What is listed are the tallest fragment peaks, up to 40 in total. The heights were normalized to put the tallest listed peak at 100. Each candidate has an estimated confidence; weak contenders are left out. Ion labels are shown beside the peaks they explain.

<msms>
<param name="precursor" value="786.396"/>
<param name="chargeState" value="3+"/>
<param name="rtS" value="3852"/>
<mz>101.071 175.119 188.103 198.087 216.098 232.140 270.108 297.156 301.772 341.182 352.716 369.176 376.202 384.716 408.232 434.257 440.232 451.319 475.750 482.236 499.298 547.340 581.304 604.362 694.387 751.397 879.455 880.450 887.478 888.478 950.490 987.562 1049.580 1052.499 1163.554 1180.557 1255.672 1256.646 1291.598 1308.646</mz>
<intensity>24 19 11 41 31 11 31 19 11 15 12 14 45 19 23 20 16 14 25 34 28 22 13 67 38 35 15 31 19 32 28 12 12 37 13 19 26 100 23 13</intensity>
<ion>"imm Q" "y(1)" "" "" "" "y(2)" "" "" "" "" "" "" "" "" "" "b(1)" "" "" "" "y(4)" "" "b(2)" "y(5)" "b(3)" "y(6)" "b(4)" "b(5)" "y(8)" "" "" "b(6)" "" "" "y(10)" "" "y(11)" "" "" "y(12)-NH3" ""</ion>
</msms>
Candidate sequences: {"[+304.2071]-ELGM[+15.9949]QAVQQGDADLVSYGR": "99%"}
Theoretical neutral mass: 2356.1654 Da
Bond coverage: 14 of 18
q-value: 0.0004
Residues whose order the peaks leave open: V7-Q8, G10-D11, A12-D13, S16-Y17

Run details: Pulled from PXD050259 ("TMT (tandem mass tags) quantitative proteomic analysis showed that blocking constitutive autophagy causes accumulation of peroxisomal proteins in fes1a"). The sample comes from Arabidopsis thaliana. Proteins were digested with trypsin. For these measurements the instrument was Q Exactive HF and fragmentation was done by HCD.